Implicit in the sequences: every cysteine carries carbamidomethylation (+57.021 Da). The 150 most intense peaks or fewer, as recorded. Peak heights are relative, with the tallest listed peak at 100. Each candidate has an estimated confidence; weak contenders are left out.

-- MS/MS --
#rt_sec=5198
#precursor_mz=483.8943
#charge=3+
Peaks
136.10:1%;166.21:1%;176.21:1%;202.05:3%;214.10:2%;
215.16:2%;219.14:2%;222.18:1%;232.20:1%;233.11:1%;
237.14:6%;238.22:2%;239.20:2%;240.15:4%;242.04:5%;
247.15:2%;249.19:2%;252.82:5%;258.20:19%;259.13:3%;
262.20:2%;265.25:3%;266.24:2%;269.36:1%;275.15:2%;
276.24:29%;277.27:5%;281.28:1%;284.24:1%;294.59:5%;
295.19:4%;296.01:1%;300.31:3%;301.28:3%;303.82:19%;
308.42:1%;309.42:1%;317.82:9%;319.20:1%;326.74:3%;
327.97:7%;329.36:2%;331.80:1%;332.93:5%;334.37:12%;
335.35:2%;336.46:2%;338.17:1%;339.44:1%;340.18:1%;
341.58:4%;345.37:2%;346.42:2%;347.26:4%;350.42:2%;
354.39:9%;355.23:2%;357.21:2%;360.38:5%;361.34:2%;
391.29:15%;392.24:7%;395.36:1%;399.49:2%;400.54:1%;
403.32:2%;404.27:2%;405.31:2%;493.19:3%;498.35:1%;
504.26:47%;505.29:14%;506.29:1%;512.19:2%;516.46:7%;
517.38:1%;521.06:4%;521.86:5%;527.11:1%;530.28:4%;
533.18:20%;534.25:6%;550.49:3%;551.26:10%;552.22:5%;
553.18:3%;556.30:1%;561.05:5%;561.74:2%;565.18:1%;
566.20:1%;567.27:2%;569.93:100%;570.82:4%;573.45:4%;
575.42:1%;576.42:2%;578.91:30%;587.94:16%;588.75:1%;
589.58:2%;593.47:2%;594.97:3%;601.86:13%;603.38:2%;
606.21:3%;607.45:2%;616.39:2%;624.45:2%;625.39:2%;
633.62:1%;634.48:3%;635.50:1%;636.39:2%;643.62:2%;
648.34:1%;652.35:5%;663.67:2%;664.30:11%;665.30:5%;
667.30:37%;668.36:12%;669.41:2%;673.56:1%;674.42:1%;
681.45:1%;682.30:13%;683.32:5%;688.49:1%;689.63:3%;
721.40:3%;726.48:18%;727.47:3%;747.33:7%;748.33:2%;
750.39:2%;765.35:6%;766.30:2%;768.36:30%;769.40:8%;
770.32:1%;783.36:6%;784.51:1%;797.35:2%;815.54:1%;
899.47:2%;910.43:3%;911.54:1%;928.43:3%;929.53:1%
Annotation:
mz,ion
391.29,y3 +DEK
504.26,y4 +L
667.30,y5 +Y
334.37,y5^2
768.36,y6 +T
551.26,b5
682.30,b6 +M
783.36,b7 +T
530.28,b9^2 +YL
587.94,b10^2 +D
258.20,y2-H2O
533.18,b5-H2O
664.30,b6-H2O
765.35,b7-H2O
928.43,b8-H2O
578.91,b10-H2O^2
276.24,y2 or b5^2
505.29,y4 M+1
552.22,b5 M+1
668.36,y5 M+1
683.32,b6 M+1
769.40,y6 M+1
784.51,b7 M+1
929.53,b8-H2O M+1
Ranked matches: {"ENHGLMTYLDEK": 0.99}
Chemical formula: C62H96N16O22S
Theoretical neutral mass: 1448.6606 Da
Mass error: +0.3 ppm
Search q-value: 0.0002
Precursor neutral mass: 1448.661 Da
Order taken from the database: E1-L5, E11-K12

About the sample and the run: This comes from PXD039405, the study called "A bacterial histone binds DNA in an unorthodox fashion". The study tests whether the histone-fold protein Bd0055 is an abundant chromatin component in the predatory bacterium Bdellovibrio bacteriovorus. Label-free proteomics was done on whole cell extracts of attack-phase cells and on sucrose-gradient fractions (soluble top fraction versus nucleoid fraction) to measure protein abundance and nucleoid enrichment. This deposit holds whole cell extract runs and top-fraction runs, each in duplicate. Sample conditions: organism: Bdellovibrio bacteriovorus; material: cells; extract: sucrose gradient top fraction (soluble cytosolic proteins); method: LTQ Orbitrap Velos, CID, 120 min stepped gradient. Digestion protease: trypsin. Peptides were fragmented with CID. Expect fragment mass errors of up to 0.5 m/z.